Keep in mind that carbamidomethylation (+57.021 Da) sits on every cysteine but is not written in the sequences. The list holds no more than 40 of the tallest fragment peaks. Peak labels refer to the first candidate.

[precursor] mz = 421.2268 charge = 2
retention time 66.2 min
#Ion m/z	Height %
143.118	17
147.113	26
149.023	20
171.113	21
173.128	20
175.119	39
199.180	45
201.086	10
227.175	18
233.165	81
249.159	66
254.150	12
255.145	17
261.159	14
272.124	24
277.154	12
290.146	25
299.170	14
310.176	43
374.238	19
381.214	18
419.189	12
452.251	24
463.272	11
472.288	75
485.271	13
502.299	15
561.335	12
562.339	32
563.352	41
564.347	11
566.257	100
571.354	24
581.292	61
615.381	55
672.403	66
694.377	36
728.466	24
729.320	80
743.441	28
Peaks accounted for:
m/z 147.11: y1
m/z 233.17: a2
m/z 261.16: b2
m/z 272.12: internal-EAA
m/z 310.18: y2
m/z 381.21: y3
m/z 452.25: y4
m/z 581.29: y5
m/z 694.38: y6
Suggested sequence: FLEAAYK
Reliability: 0.99
Close rivals: none
Share of listed intensity explained: 26% | Cleavages seen: 6 of 6 | Protein: Uncharacterized protein (B9G79_17195, A0A1Z3NCH7) | Protein positions: 543-549
Probably mixed in: ILIQGVAK [z=2] - b2 227.18, y4 374.24, y5 502.30, y6 615.38, y7 728.47

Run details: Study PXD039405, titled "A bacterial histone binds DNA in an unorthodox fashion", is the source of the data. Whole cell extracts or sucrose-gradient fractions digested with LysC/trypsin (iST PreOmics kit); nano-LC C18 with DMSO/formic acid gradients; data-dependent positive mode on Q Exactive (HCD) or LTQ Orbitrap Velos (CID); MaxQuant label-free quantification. Conditions of this sample: organism: Bdellovibrio bacteriovorus; material: cells; extract: whole cell extract; method: Q Exactive, HCD, 120 min gradient. Protease used: trypsin. Fragmentation used: HCD.